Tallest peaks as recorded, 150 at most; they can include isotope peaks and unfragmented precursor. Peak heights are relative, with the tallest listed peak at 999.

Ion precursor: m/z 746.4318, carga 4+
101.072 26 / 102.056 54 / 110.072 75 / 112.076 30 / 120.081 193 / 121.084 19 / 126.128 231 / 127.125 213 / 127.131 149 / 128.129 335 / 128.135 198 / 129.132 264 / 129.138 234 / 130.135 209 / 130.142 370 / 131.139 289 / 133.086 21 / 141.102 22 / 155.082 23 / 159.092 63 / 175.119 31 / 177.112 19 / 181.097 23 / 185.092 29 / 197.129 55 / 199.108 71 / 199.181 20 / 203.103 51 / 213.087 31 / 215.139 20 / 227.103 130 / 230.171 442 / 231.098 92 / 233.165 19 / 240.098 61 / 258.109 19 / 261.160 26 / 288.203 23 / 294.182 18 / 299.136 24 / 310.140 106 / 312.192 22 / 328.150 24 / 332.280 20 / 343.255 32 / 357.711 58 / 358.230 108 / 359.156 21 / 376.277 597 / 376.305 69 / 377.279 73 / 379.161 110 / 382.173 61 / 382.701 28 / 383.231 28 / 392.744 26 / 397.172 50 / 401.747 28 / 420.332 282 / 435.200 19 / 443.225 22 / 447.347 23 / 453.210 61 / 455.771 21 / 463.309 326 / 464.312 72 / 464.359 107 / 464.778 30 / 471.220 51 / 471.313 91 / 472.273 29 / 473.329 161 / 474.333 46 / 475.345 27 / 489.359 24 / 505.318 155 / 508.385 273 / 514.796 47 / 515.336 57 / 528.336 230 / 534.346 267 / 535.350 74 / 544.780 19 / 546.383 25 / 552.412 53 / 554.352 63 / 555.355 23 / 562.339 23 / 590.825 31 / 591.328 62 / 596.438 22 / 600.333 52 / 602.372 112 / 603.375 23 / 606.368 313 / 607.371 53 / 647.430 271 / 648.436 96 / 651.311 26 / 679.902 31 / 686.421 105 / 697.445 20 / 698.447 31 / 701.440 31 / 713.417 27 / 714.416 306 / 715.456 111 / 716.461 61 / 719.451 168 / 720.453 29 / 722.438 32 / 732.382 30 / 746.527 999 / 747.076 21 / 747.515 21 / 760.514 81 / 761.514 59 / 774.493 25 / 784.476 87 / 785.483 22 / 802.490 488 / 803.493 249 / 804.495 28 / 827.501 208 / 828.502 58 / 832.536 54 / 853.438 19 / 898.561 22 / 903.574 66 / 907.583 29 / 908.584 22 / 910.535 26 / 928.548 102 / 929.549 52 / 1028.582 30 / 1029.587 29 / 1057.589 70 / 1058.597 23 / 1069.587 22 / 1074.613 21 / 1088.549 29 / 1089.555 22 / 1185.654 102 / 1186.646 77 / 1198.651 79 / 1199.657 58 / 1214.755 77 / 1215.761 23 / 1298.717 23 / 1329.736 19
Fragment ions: 376.277 y1, 230.171 tag ion, 130.142 reporter, 128.129 reporter, 606.368 y3, 714.416 b4, 131.139 reporter, 129.132 reporter, 129.138 reporter, 126.128 reporter, 528.336 b3, 127.125 reporter, 130.135 reporter, 827.501 b5, 128.135 reporter, 719.451 y4, 505.318 y2, 127.131 reporter, 358.230 b1, 686.421 a4, 1185.654 b8, 928.548 b6, 471.313 b2, 1214.755 y9, 377.279 y1 iso1, 1057.589 b7, 903.574 y6, 159.092 immonium W, 828.502 b5 iso1, 102.056 immonium E, 832.536 y5, 607.371 y3 iso1, 929.549 b6 iso1, 471.220 int. PSGGTA, 722.438 y12++, 701.440 y4-H2O, 720.453 y4 iso1, 383.231 int. APTL, 910.535 b6-H2O, 101.072 immonium Q, 299.136 int. PSGG, 1058.597 b7 iso1, 1215.761 y9 iso1, 312.192 int. PTL, 359.156 int. TEQ, 294.182 int. PTL-H2O
Best hit: (+229.16)-QIGWLTEQLPSGGTAPTLALLTEK(+229.16) (0.99)
Precursor mass error: +4.6 ppm | Backbone bonds with an ion: 16 of 23 | Protein match: Alpha-1-syntrophin (Snta1, Q61234) | Taxon: Mus musculus
Probably co-isolated: (+229.16)-TLASLSPETSLFIIASK(+229.16), charge 3, m/z 746.11; its peaks: 463.309 y2, 515.336 b3, 534.346 y3, 602.372 b4, 647.430 y4, 715.456 b5, 760.514 y5, 802.490 b6, 907.583 y6, 1028.582 b8

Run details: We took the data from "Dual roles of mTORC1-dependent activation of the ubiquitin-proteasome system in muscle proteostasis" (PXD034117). organism=Mus musculus. Sample conditions: material: skeletal muscle. Digestion enzyme: trypsin. The experiment used Q Exactive HF as its mass spectrometer.